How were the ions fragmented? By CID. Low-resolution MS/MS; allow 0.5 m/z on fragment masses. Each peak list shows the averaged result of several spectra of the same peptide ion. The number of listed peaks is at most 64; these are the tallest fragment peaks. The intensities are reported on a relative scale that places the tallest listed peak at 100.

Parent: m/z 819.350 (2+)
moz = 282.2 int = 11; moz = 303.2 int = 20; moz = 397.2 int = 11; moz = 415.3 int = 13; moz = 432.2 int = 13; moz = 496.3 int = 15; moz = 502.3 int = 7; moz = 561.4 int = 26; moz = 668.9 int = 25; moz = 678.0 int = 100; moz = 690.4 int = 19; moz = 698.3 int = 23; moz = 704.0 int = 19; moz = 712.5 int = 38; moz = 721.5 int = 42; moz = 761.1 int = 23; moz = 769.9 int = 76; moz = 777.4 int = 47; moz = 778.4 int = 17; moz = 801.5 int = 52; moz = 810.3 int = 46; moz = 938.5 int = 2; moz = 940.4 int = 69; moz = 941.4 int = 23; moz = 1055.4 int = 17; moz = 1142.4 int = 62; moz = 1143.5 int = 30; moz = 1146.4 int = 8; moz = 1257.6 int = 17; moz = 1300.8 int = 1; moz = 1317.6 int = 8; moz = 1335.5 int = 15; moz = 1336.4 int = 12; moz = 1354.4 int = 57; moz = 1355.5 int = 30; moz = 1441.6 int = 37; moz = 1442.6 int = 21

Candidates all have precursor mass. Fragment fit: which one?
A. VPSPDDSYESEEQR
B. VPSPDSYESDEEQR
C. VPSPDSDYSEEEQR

C, VPSPDSDYSEEEQR.

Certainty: very high
Peaks accounted for:
678.0: y11²⁺
769.9: y13²⁺
940.4: y7
1142.4: y9
1354.4: y11
777.4: y6
810.3: precursor-H2O²⁺
721.5: y12²⁺
712.5: y12-H2O²⁺
1441.6: y12
1355.5: y11 13C
1143.5: y9 13C
561.4: y4
668.9: y11-H2O²⁺
698.3: b7
941.4: y7 13C
1442.6: y12 13C
303.2: y2
690.4: y5
1257.6: y10
778.4: y6 13C
1055.4: y8
1335.5: b12
496.3: b5
432.2: y3
415.3: y3-NH3
1336.4: b12 13C
1317.6: b12-H2O